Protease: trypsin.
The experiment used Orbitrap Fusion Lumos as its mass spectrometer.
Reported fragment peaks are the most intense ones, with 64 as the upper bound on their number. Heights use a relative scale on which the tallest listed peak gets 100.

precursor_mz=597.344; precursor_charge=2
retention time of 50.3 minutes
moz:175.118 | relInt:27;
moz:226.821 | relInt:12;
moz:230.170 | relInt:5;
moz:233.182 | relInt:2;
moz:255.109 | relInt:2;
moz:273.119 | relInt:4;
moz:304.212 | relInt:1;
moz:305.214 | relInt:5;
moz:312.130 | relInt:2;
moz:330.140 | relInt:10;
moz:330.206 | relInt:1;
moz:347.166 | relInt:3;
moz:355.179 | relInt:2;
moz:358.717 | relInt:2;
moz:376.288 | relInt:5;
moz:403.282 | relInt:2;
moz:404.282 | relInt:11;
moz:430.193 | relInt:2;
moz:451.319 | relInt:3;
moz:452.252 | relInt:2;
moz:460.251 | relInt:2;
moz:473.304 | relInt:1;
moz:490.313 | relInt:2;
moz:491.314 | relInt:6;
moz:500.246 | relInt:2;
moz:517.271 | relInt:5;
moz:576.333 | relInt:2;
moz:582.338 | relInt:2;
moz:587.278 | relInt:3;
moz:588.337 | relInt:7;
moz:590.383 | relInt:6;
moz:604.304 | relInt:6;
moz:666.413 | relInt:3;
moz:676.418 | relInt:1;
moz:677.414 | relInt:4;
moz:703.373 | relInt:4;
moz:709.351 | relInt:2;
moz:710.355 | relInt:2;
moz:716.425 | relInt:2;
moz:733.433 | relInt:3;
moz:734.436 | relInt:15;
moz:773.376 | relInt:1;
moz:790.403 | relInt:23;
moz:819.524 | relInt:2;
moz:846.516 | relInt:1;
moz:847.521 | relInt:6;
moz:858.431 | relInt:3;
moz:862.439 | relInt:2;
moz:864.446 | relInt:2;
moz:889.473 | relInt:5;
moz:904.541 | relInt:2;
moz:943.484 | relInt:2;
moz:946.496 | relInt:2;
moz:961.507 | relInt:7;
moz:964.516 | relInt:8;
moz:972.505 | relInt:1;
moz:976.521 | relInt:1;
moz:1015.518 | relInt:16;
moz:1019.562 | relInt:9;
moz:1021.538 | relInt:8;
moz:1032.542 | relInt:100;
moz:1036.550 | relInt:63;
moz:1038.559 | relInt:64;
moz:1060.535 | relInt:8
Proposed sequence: (+304.21)-VSVSGLGDR (0.99)
Formula: C44[13C]7H89N13[15N]2O17 | Calculated mass: 1192.6736 Da | Intensity explained: 33% | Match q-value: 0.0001 | Precursor neutral mass: 1192.673 Da | Order not fixed by the main ion series: none
Assigned peaks:
175.12	y1+
273.12	y2-NH3+
305.21	cleaved tag
330.14	y3-NH3+
347.17	y3+
376.29	a1+
404.28	b1+
460.25	y4+
473.30	b2-H2O+
491.31	b2+
500.25	y5-NH3+
517.27	y5+
587.28	y6-NH3+
588.34	parent-H2O++
590.38	b3+
604.30	y6+
677.41	b4+
703.37	y7+
716.43	b5-H2O+
734.44	b5+
773.38	y8-NH3+
790.40	y8+
819.52	a6+
847.52	b6+
904.54	b7+
1019.56	b8+